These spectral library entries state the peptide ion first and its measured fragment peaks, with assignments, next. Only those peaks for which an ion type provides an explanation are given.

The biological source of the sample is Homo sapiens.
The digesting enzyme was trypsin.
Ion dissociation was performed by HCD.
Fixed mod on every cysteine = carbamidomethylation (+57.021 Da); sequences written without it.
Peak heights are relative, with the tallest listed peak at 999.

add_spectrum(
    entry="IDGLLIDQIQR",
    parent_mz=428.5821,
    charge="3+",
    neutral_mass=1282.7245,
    mz=[101.072, 143.118, 158.093, 171.113, 175.119, 199.181, 201.124, 227.176, 229.119, 244.093, 258.145, 284.198, 286.139, 303.178, 342.203, 371.230, 399.224, 416.263, 484.314, 512.310, 527.294, 544.322, 642.320, 659.348, 772.433],
    intensity=[115, 83, 92, 80, 656, 156, 267, 104, 308, 164, 105, 108, 999, 519, 73, 366, 672, 481, 188, 183, 362, 550, 176, 790, 155],
    ann=["imm Q", "int(GL-CO)", "y1-NH3", "int(GL)", "y1", "int(LL-CO)", "a2", "int(LL)", "b2", "int(DQ)", "a3", "int(GLL)", "b3", "y2", "int(LID)", "a4", "b4", "y3", "a5", "b5", "y4-NH3", "y4", "y5-NH3", "y5", "y6"]
)
Chance of being right: 99%

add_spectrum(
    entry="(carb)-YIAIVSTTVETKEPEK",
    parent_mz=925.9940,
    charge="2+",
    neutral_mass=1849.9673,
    mz=[129.102, 130.086, 136.076, 147.113, 157.133, 179.082, 185.128, 207.076, 227.103, 292.165, 320.161, 355.199, 359.191, 373.208, 391.198, 484.241, 488.236, 502.253, 504.281, 603.347, 630.345, 731.395, 860.436, 1248.633, 1347.697, 1531.822],
    intensity=[117, 35, 94, 91, 65, 380, 58, 454, 92, 83, 999, 31, 46, 189, 874, 56, 28, 41, 154, 53, 41, 99, 49, 81, 46, 32],
    ann=["y1-H2O", "y1-NH3", "imm Y", "y1", "int(IA-CO)", "a1", "int(IA)", "b1", "int(EP)", "a2", "b2", "y3-H2O", "int(ETK)", "y3", "b3", "y4-H2O", "int(ETKE)", "y4", "b4", "b5", "y5", "y6", "y7", "y11", "y12", "y14"]
)
Chance of being right: 99%